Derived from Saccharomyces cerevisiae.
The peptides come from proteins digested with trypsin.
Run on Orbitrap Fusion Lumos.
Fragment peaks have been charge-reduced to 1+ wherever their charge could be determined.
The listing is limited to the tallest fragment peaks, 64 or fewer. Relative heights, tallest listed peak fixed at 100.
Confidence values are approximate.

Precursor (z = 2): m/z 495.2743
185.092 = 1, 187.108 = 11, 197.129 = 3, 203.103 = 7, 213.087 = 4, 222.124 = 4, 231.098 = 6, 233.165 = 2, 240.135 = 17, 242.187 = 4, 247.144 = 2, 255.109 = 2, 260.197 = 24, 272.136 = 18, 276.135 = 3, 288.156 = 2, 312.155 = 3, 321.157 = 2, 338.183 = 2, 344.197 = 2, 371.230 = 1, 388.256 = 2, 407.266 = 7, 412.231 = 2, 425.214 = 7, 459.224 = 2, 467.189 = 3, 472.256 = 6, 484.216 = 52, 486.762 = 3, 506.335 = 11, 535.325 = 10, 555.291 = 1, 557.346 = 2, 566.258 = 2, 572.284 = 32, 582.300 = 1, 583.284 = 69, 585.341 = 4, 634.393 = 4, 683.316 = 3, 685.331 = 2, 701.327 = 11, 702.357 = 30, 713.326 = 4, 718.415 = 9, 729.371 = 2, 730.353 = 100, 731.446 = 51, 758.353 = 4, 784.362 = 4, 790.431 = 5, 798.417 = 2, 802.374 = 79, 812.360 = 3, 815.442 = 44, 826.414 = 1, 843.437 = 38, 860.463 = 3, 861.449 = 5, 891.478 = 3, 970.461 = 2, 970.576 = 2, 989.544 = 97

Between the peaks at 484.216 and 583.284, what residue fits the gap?
Peak-to-peak difference 99.068; matches valine (V), residue mass 99.068.

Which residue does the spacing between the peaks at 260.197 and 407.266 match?
The gap equals 147.069 and corresponds to phenylalanine (F), which has a residue mass of 147.068.

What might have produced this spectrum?
RDPDVFLK
Probability: 99%
Close rivals: -

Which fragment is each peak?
{"b6": 730.353, "p": 989.544, "b5": 583.284, "b4": 484.216, "a7": 815.442, "b7": 843.437, "a6": 702.357, "y2": 260.197, "b2": 272.136, "y4": 506.335, "y6": 718.415, "y3": 407.266, "y2-H2O": 242.187, "b6-NH3": 713.326, "internal DP": 213.087, "b4-NH3": 467.189, "p-NH3^2": 486.762, "internal PDV": 312.155, "b2-NH3": 255.109, "internal VF": 247.144, "b5-NH3": 566.258, "internal PDVF": 459.224, "b7-NH3": 826.414, "a5": 555.291, "internal DP-CO": 185.092}

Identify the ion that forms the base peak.
Ion: b6. m/z: 730.353. Corresponds to the first 6 residues (RDPDVF), charge 1+.